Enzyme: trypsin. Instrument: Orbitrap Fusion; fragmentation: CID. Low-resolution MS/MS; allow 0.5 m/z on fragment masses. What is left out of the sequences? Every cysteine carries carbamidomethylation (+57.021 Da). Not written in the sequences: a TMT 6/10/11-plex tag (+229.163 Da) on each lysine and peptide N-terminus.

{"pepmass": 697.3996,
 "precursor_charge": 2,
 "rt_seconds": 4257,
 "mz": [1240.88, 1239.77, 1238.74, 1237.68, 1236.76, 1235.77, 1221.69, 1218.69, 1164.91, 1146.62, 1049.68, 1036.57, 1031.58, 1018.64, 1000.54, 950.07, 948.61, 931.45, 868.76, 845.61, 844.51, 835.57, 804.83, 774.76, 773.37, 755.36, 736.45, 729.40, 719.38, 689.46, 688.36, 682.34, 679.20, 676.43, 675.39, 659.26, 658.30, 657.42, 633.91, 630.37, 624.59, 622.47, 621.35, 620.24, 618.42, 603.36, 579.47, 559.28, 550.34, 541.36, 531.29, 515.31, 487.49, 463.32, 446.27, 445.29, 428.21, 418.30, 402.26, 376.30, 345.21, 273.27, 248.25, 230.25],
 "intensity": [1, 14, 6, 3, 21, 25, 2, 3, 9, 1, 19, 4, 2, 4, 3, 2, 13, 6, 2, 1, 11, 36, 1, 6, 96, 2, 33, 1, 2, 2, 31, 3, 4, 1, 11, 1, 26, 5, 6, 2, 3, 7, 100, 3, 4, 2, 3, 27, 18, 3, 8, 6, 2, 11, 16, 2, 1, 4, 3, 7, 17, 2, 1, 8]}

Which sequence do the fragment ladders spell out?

The neutral mass is 1392.785 Da for the 2+ precursor at m/z 697.3996.

From the C-terminus, the y series, with water plus one proton (19.018) as its origin:
y1 376.30: +357.28 = K(+229.16)
y2 463.32: +87.02 = S
y3 550.34: +87.02 = S
y4 621.35: +71.01 = A
y5 736.45: +115.10 = D
y6 835.57: +99.12 = V
y7 948.61: +113.04 = L/I
y8 1049.68: +101.07 = T
Whole peptide (MH+) minus the last y ion: 344.11 = D with the terminal +229.16

b series, reading in from the N-terminus, initial value a proton (1.007):
b1 345.21: +344.20 = D with the terminal +229.16
b2 446.27: +101.06 = T
b3 559.28: +113.01 = L/I
b4 658.30: +99.02 = V
b5 773.37: +115.07 = D
b6 844.51: +71.14 = A
b7 931.45: +86.94 = S
b8 1018.64: +87.19 = S
From the final b ion to the full peptide (MH+, water subtracted): 357.14 = K(+229.16)

Sequence matched: DTIVDASSK (theoretical mass 1392.787 Da). Note that the steps do not separate L from I.

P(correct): 99%
Peak labels: 345.21 b1, 376.30 y1, 428.21 b2-H2O, 446.27 b2, 463.32 y2, 531.29 a3, 541.36 b3-H2O, 550.34 y3, 559.28 b3, 603.36 y4-H2O, 621.35 y4, 622.47 y4 isotope, 630.37 a4, 658.30 b4, 659.26 b4 isotope, 688.36 prec-H2O 2+, 736.45 y5, 773.37 b5, 835.57 y6, 844.51 b6, 845.61 b6 isotope, 931.45 b7, 948.61 y7, 1000.54 b8-H2O, 1018.64 b8, 1031.58 y8-H2O, 1049.68 y8